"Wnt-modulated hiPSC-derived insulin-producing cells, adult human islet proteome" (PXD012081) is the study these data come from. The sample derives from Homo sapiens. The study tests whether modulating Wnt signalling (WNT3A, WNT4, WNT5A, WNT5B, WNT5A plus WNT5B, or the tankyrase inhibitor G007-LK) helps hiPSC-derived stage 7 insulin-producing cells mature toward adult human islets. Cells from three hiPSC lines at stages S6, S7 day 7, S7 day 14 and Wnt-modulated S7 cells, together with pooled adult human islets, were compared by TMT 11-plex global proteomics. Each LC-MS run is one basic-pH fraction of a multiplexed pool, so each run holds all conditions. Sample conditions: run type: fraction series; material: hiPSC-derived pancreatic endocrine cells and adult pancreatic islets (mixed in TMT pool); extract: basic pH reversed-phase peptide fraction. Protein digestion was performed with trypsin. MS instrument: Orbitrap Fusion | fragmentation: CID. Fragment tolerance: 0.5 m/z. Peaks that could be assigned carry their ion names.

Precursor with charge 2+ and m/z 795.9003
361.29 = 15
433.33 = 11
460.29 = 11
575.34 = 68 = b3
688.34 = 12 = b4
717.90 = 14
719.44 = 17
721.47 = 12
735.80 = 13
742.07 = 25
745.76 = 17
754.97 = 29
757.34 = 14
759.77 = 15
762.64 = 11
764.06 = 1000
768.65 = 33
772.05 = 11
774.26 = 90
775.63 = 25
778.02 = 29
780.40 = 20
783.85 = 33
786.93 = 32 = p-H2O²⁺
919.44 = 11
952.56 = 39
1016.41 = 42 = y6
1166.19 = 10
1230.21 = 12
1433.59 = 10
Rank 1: [+229.1629]-TEDLGC[+57.0215]M[+15.9949]YK[+229.1629]
Estimated confidence: 0.90
Modifications: a TMT 6/10/11-plex tag on the N-terminus, carbamidomethylation on C6, oxidation on M7 and a TMT 6/10/11-plex tag on K9
Molecular formula: C62[13C]8H113N13[15N]2O22S2
Precursor error: +1.6 ppm
Backbone bonds with an ion: 2 of 8
From protein: Cullin-3 (CUL3, Q13618)
Residues: 293-301